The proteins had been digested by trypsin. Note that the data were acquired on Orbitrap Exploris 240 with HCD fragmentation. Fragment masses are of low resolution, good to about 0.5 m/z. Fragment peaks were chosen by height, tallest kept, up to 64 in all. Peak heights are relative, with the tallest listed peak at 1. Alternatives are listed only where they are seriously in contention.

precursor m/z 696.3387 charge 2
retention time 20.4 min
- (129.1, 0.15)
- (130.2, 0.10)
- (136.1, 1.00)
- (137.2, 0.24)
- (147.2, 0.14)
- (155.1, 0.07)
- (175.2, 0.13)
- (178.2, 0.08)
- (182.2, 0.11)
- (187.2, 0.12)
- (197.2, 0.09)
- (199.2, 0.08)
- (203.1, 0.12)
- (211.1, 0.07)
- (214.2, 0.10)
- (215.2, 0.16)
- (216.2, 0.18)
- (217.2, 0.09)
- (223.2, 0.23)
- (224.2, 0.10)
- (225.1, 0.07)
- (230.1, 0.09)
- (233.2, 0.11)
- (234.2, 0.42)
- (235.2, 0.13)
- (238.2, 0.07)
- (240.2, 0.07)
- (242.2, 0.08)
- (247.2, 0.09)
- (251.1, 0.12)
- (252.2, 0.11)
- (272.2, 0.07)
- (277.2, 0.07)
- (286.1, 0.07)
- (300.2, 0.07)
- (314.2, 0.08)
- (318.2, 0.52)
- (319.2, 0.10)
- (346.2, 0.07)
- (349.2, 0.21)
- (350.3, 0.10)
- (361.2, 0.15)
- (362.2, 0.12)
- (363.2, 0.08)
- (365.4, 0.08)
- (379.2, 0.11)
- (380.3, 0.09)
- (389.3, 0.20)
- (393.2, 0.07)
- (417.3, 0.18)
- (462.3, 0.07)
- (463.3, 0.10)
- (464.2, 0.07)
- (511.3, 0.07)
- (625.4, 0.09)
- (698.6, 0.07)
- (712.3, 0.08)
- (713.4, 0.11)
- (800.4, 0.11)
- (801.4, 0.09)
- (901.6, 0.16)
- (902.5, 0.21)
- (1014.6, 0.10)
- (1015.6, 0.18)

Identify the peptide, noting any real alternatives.
YSQLTSSYLDSK (0.99)

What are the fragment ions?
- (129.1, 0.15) y1-H2O
- (130.2, 0.10) ?
- (136.1, 1.00) ?
- (137.2, 0.24) ?
- (147.2, 0.14) y1
- (155.1, 0.07) ?
- (175.2, 0.13) ?
- (178.2, 0.08) ?
- (182.2, 0.11) ?
- (187.2, 0.12) ?
- (197.2, 0.09) ?
- (199.2, 0.08) ?
- (203.1, 0.12) ?
- (211.1, 0.07) ?
- (214.2, 0.10) ?
- (215.2, 0.16) ?
- (216.2, 0.18) y2-H2O
- (217.2, 0.09) ?
- (223.2, 0.23) a2
- (224.2, 0.10) ?
- (225.1, 0.07) ?
- (230.1, 0.09) ?
- (233.2, 0.11) b2-H2O
- (234.2, 0.42) y2
- (235.2, 0.13) ?
- (238.2, 0.07) ?
- (240.2, 0.07) ?
- (242.2, 0.08) ?
- (247.2, 0.09) ?
- (251.1, 0.12) b2
- (252.2, 0.11) ?
- (272.2, 0.07) ?
- (277.2, 0.07) ?
- (286.1, 0.07) ?
- (300.2, 0.07) ?
- (314.2, 0.08) ?
- (318.2, 0.52) ?
- (319.2, 0.10) ?
- (346.2, 0.07) ?
- (349.2, 0.21) y3
- (350.3, 0.10) ?
- (361.2, 0.15) b3-H2O
- (362.2, 0.12) ?
- (363.2, 0.08) ?
- (365.4, 0.08) ?
- (379.2, 0.11) b3
- (380.3, 0.09) ?
- (389.3, 0.20) ?
- (393.2, 0.07) ?
- (417.3, 0.18) ?
- (462.3, 0.07) y4
- (463.3, 0.10) ?
- (464.2, 0.07) ?
- (511.3, 0.07) ?
- (625.4, 0.09) y5
- (698.6, 0.07) ?
- (712.3, 0.08) y6
- (713.4, 0.11) ?
- (800.4, 0.11) ?
- (801.4, 0.09) ?
- (901.6, 0.16) ?
- (902.5, 0.21) ?
- (1014.6, 0.10) ?
- (1015.6, 0.18) ?

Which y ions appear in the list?
y1, y2, y3, y4, y5 and y6.